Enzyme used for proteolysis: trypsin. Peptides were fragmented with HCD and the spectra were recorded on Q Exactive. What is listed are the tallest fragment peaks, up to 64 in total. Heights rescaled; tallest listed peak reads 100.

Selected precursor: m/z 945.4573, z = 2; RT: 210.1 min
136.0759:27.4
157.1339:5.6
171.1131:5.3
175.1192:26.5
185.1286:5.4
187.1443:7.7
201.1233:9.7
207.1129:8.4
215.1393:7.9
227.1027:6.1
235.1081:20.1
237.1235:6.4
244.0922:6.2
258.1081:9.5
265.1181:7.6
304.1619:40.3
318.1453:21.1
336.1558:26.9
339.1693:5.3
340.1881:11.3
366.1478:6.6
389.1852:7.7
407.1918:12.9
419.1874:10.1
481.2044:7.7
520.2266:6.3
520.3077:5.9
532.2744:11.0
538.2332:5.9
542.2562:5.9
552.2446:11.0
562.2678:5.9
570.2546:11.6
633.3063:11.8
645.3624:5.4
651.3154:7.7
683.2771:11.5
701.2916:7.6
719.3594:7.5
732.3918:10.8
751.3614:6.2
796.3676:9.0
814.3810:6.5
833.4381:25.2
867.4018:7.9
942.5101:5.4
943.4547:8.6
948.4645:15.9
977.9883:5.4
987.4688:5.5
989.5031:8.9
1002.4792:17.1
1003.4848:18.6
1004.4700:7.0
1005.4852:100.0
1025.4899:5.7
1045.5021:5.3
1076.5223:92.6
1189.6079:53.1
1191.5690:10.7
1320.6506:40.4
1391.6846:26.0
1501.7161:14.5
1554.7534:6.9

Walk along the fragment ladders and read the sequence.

The precursor ion at m/z 945.4573 carries charge 2+, so its neutral mass is 1888.900 Da.

For the y series, read from the C-terminus and start from water plus a proton (19.018):
y1 175.1192: +156.1014 = R
y2 304.1619: +129.0427 = E
y3 419.1874: +115.0255 = D
y4 532.2744: +113.0870 = L/I
y5 645.3624: +113.0880 = L/I
y6 732.3918: +87.0294 = S
y7 833.4381: +101.0463 = T
y8 948.4645: +115.0264 = D
y9 1005.4852: +57.0207 = G
y10 1076.5223: +71.0371 = A
y11 1189.6079: +113.0856 = L/I
y12 1320.6506: +131.0427 = M
y13 1391.6846: +71.0340 = A
y14 1554.7534: +163.0688 = Y
Intact peptide (MH+) less the final y ion: 335.15 = a stretch that the mass alone does not identify

The b series is read from the N-terminus and starts from a proton (1.007):
b2 235.1081: +234.1008 = a gap (could be A + Y, or F + S, or H + P, in either order)
b3 336.1558: +101.0477 = T
b5 570.2546: +234.0988 = a gap (could be A + Y, or F + S, or H + P, in either order)
b6 701.2916: +131.0370 = M
b7 814.3810: +113.0894 = L/I

Combined: (234.1008 Da)TYAMLAGDTSLLDER. These steps give only the mass of each gap. L stands for leucine or isoleucine, which have the same mass.

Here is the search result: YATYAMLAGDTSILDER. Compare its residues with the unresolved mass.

234.1008: YA, 234.100 by calculation
The whole peptide comes to 1888.888 Da, against 1888.900 measured.

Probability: 99%
Interpreted peaks: Imm-Y = 136.0759 | internal LA-CO = 157.1339 | y1 = 175.1192 | internal LA = 185.1286 | internal SI = 201.1233 | a2 = 207.1129 | b2 = 235.1081 | internal TY-CO = 237.1235 | internal AGD = 244.0922 | internal TY = 265.1181 | y2 = 304.1619 | b3-H2O = 318.1453 | b3 = 336.1558 | internal YAM = 366.1478 | internal ATYA = 407.1918 | y3 = 419.1874 | b4-H2O = 481.2044 | y4 = 532.2744 | b5-H2O = 552.2446 | b5 = 570.2546 | y5 = 645.3624 | b6 = 701.2916 | y6 = 732.3918 | b7-H2O = 796.3676 | b7 = 814.3810 | y7 = 833.4381 | b8-H2O = 867.4018 | y8 = 948.4645 | y9-H2O = 987.4688 | y9 = 1005.4852 | y10 = 1076.5223 | y11 = 1189.6079 | y12 = 1320.6506 | y13 = 1391.6846 | y14 = 1554.7534